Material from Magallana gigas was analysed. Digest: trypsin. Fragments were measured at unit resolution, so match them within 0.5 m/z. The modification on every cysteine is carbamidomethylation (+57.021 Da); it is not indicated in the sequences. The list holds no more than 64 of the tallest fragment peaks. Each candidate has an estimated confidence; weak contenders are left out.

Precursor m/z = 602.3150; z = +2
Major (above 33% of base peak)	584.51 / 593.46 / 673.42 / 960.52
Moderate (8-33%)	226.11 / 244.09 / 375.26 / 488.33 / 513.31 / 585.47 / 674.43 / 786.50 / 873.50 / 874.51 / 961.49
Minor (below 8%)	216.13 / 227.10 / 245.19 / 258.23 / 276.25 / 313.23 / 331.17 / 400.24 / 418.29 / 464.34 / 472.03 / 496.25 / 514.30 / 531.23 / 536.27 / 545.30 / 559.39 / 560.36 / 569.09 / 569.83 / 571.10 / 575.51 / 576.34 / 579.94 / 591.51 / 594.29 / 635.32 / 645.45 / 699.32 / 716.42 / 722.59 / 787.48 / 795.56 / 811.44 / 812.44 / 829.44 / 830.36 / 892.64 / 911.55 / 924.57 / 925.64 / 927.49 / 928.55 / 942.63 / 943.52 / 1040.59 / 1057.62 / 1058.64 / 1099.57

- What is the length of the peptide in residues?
  Length: 11 residues.

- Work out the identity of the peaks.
  y2 +EK (276.25); y3 +V (375.26); y4 +I (488.33); y5 +A (559.39); y6 +N (673.42); y7 +I (786.50); y8 +S (873.50); y9 +S (960.52); y10²⁺ +E (545.30); b2 +NE (244.09); b3 +S (331.17); b4 +S (418.29); b5 +I (531.23); b6 +N (645.45); b7 +A (716.42); b8 +I (829.44); b9 +V (928.55); b10 +E (1057.62); y2-H2O (258.23); y9-H2O (942.63); b2-H2O (226.11); b3-H2O (313.23); b4-H2O (400.24); b5-H2O (513.31); b7-NH3 (699.32); b8-H2O (811.44); b8-NH3 (812.44); b9-NH3 (911.55); b10-NH3 (1040.59); a2 (216.13); precursor-H2O²⁺ (593.46); y5+i (560.36); y6+i (674.43); y7+i (787.48); b8+i (830.36); y8+i (874.51); y9+i (961.49); b10+i (1058.64)

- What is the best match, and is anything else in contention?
  NESSINAIVEK
Match confidence: high